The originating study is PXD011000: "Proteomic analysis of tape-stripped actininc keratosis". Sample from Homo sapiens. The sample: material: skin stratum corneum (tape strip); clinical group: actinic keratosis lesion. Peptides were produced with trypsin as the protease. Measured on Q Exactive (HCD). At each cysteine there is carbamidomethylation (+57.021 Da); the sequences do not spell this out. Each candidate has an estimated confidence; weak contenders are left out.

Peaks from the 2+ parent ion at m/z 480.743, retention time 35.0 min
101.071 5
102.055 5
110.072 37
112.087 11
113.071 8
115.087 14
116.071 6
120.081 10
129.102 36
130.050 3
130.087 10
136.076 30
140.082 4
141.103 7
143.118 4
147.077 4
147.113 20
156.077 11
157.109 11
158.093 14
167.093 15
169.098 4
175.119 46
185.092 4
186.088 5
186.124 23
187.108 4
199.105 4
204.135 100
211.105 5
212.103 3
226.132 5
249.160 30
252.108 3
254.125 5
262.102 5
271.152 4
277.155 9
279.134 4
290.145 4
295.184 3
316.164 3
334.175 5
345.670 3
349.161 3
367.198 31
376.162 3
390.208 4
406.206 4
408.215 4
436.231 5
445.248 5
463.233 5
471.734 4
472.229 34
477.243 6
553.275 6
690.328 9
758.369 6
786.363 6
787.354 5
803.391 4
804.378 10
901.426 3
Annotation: 175.12 [y1] | 390.21 [y4] | 553.28 [y5] | 690.33 [y6] | 345.67 [y6(2+)] | 804.38 [y7] | 271.15 [b2] | 408.22 [b3] | 786.36 [b7] | 157.11 [y1-18] | 158.09 [y1-17] | 316.16 [y3-17] | 787.35 [y7-17] | 254.13 [b2-17] | 349.16 [b6-18(2+)] | 758.37 [a7] | 471.73 [prec-18(2+)] | 472.23 [prec-17(2+)] | 110.07 [imm. H] | 112.09 [imm. R-17] | 136.08 [imm. Y]
Leading candidate: RNHYGSAR
Confidence: firm
Next best: none close
PTMs: none
Formula: C39H61N17O12
Calculated mass: 959.4686 Da
Explained intensity: 36%
Cleavages seen: 5 of 7
Source protein: Filaggrin (FLG, P20930)
Position in protein: 1616-1623
Observed mass: 959.471 Da
Specificity: one end was not made by the enzyme
Order not fixed by the main ion series: G5-A7